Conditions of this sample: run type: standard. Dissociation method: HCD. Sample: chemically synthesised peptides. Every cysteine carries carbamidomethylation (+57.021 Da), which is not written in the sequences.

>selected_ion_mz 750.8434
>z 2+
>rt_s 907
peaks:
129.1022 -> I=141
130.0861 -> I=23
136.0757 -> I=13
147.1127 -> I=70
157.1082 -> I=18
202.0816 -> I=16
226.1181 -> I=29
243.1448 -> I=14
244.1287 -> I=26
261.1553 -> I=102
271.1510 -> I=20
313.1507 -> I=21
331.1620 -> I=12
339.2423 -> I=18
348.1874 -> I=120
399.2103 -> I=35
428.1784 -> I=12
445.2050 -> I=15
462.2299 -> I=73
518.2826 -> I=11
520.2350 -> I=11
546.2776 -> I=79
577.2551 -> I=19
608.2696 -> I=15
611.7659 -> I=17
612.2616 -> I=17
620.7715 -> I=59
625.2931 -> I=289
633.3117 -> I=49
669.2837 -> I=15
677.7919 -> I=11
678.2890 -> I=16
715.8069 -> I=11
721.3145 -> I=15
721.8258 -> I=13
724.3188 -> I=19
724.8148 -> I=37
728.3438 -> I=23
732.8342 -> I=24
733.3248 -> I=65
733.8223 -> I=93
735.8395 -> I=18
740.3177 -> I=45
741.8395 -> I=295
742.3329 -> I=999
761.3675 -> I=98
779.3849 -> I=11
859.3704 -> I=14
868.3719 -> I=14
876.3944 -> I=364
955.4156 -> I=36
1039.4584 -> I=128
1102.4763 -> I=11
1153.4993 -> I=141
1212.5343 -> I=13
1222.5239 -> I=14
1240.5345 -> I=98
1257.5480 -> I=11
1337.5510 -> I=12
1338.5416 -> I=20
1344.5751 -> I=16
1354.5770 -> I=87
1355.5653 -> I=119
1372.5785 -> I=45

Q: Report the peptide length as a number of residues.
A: The peptide has 12 residues.

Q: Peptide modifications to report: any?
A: No reportable modification.

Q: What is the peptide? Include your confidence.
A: RNQFSQDYNSNK - confident, 99%

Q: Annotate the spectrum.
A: [(129.1022, "y1-18"), (130.0861, "y1-17"), (136.0757, "imm. Y"), (147.1127, "y1"), (202.0816, "int. NS"), (243.1448, "y2-18"), (244.1287, "y2-17"), (261.1553, "y2"), (271.1510, "b2"), (331.1620, "y3-17"), (348.1874, "y3"), (399.2103, "b3"), (445.2050, "y4-17"), (462.2299, "y4"), (518.2826, "a4"), (520.2350, "b8(2+)"), (546.2776, "b4"), (577.2551, "b9(2+)"), (608.2696, "y5-17"), (611.7659, "b10-18(2+)"), (612.2616, "b10-17(2+)"), (620.7715, "b10(2+)"), (625.2931, "y5"), (633.3117, "b5"), (669.2837, "b11-17(2+)"), (677.7919, "b11(2+)"), (678.2890, "b11(2+)+i"), (740.3177, "y6"), (741.8395, "precursor-18(2+)"), (742.3329, "precursor-17(2+)"), (761.3675, "b6"), (859.3704, "b7-17"), (868.3719, "y7"), (876.3944, "b7"), (955.4156, "y8"), (1039.4584, "b8"), (1102.4763, "y9"), (1153.4993, "b9"), (1212.5343, "y10-18"), (1222.5239, "b10-18"), (1240.5345, "b10"), (1337.5510, "b11-17"), (1344.5751, "y11"), (1354.5770, "b11")]

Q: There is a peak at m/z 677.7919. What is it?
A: Peak at m/z 677.7919, assigned b11(2+): the first 11 residues (RNQFSQDYNSN), charge 2+.

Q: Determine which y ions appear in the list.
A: y1, y2, y3, y4, y5, y6, y7, y8, y9 and y11.

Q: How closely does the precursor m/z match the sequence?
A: m/z calculated: 750.8449. Resulting error: -2.0 ppm.